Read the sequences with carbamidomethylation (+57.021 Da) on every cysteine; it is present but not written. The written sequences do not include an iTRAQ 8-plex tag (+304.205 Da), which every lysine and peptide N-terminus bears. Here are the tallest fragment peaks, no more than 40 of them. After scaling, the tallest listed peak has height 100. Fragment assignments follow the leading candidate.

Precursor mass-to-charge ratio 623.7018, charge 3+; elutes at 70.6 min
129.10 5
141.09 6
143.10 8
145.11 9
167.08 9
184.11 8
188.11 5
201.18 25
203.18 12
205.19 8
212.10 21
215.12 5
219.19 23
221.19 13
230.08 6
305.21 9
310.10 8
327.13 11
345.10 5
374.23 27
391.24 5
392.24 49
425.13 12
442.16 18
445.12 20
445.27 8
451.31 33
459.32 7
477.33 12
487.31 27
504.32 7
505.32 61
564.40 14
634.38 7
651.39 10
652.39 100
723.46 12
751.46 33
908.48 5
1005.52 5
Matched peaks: 451.31 = y1+ +K, 564.40 = y2+ +L, 392.24 = b1+ +S, 505.32 = b2+ +I, 652.39 = b3+ +F, 751.46 = b4+ +V, 487.31 = b2-H2O+, 634.38 = b3-H2O+, 477.33 = a2+, 723.46 = a4+, 184.11 = int PN-CO, 212.10 = int PN, 230.08 = int ND, 327.13 = int PND, 345.10 = int NDD, 442.16 = int PNDD, 305.21 = tag ion
Rank 1: SIFVLPNDDLK
ID confidence: high, 99%
PTMs: only the fixed ones; Mass error: -1.8 ppm; Cleavages seen: 6 of 10; Residues the ladder does not order: L5-D9

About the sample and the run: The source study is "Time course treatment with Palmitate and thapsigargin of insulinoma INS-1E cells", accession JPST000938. The sample was sourced from Rattus rattus. Sample details: material: INS-1E insulinoma cells; strain: INS-1E. Peptides were generated by digestion with trypsin. MS instrument: LTQ Orbitrap Velos | fragmentation: HCD.